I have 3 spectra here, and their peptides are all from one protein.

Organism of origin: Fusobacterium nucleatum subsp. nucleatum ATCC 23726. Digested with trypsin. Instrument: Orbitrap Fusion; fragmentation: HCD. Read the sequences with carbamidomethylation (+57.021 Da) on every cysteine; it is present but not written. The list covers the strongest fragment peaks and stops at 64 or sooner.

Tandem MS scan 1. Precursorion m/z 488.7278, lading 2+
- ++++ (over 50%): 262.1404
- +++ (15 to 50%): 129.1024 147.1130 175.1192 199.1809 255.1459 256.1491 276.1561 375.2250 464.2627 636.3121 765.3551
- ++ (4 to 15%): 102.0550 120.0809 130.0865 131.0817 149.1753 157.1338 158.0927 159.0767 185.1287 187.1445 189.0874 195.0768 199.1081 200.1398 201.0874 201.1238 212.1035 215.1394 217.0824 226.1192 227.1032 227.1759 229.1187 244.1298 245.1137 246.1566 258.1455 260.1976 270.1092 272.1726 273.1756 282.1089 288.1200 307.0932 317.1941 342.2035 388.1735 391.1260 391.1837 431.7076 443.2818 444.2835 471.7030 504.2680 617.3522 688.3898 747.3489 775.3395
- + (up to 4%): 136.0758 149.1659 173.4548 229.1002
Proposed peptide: NPEGDFAAR
Estimated probability: 99%
Runners-up: none
Assigned peaks:
m/z 102.06: immonium E
m/z 120.08: immonium F
m/z 158.09: y1-NH3
m/z 175.12: y1
m/z 195.08: b2-NH3
m/z 212.10: b2
m/z 246.16: y2
m/z 317.19: y3
m/z 431.71: y8++
m/z 464.26: y4
m/z 636.31: y6
m/z 747.35: y7-H2O
m/z 765.36: y7

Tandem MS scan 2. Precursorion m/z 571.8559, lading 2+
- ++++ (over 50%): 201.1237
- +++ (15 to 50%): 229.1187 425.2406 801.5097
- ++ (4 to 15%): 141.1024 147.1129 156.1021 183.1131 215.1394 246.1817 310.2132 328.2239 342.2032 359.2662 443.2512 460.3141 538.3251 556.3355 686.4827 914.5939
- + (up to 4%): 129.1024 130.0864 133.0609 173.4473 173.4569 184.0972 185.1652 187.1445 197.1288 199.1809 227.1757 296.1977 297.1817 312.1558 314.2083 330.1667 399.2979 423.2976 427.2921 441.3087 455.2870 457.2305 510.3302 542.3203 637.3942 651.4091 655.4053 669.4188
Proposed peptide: DIIDILTLVK
Estimated probability: 99%
Runners-up: none
Assigned peaks:
m/z 129.10: y1-H2O
m/z 130.09: y1-NH3
m/z 147.11: y1
m/z 187.14: internal LT-CO
m/z 197.13: internal LT-H2O
m/z 199.18: internal II-CO
m/z 201.12: a2
m/z 215.14: internal LT
m/z 227.18: internal II
m/z 229.12: b2
m/z 246.18: y2
m/z 310.21: internal ILT-H2O
m/z 314.21: a3
m/z 328.22: internal ILT
m/z 342.20: b3
m/z 359.27: y3
m/z 427.29: internal LTLV
m/z 441.31: internal ILTL
m/z 443.25: internal DILT
m/z 455.29: internal IIDI
m/z 457.23: b4
m/z 460.31: y4
m/z 686.48: y6
m/z 801.51: y7
m/z 914.59: y8

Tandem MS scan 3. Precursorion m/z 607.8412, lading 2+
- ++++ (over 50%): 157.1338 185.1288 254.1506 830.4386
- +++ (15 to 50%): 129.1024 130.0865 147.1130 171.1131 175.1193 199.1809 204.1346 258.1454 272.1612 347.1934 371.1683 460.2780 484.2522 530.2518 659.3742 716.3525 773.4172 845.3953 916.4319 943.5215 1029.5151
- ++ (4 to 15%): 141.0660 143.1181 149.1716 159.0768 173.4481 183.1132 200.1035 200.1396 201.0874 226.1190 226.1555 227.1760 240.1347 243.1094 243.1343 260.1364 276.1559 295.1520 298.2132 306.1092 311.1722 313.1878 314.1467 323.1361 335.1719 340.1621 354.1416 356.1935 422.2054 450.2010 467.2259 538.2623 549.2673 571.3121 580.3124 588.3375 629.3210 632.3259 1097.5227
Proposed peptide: GTIIGNAQIAEK
Estimated probability: 99%
Runners-up: none
Assigned peaks:
m/z 129.10: y1-H2O
m/z 130.09: y1-NH3
m/z 141.07: b2-H2O
m/z 147.11: y1
m/z 159.08: b2
m/z 243.11: internal GNA
m/z 254.15: b3-H2O
m/z 258.15: y2-H2O
m/z 272.16: b3
m/z 276.16: y2
m/z 313.19: internal AQI
m/z 314.15: internal NAQ
m/z 347.19: y3
m/z 356.19: internal IGNA
m/z 371.17: internal GNAQ
m/z 460.28: y4
m/z 571.31: y5-NH3
m/z 588.34: y5
m/z 659.37: y6
m/z 773.42: y7
m/z 830.44: y8
m/z 943.52: y9
Likely also present: AILAESVSMHR, 2+, precursor 607.32. Ions: y1 175.12, b2 185.13, b3 298.21, y4 530.25, y5 629.32, y6 716.35, y7 845.40, y8 916.43, y9 1029.52

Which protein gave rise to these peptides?
UDP-N-acetylenolpyruvoylglucosamine reductase (murB, Q8RDQ3).

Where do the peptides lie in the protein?
NPEGDFAAR (210-218), GTIIGNAQIAEK (227-238), DIIDILTLVK (253-262).

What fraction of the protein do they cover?
The protein has 281 residues and they cover 31 of them (11%).